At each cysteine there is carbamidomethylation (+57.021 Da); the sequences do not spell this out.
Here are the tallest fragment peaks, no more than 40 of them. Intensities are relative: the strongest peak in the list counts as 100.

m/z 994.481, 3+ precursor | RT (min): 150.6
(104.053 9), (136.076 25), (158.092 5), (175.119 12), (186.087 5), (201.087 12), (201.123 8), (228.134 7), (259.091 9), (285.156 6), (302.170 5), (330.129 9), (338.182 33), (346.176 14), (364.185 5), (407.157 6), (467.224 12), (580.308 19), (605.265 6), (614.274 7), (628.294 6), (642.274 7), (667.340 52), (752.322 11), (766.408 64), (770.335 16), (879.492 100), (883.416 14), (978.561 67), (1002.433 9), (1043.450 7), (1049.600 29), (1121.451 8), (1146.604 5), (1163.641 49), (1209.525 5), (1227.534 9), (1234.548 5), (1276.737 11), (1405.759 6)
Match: ISYYDQLCTTMAEELNAVIVSIEYR
Assignment confidence: 0.99
PTMs: only the fixed ones
Chemical formula: C131H205N31O44S2
Matched intensity: 91%
Bonds covered: 17 of 24
Protein match: Neutral cholesterol ester hydrolase 1 (Nceh1, Q8BLF1)
Position in protein: 124-148
Organism: Mus musculus
Measured neutral mass: 2980.421 Da
Residues the ladder does not order: I1-S2, Y4-D5, T9-E13, E14-L15
Explained peaks:
mz,ion
879.492,y7
978.561,y8
766.408,y6
667.340,y5
1163.641,y10
338.182,y2
1049.600,y9
136.076,imm. Y
580.308,y4
770.335,b6
883.416,b7
346.176,b3-H2O
175.119,y1
201.087,AE internal
467.224,y3
752.322,b6-H2O
104.053,imm. M
1227.534,b10-H2O
259.091,EE internal
330.129,AEE internal
201.123,b2
642.274,b5
1043.450,b8
228.134,LN internal
1405.759,y12
407.157,YDQ internal
285.156,NAV internal
158.092,y1-NH3
364.185,b3
1146.604,y10-NH3
186.087,NA internal

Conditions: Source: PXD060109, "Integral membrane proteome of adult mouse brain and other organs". Source organism: Mus musculus. Sample conditions: genotype: wild type; material: forebrain; extract: integral membrane fraction (carbonate-extracted); time: adult. Peptides were generated by digestion with trypsin.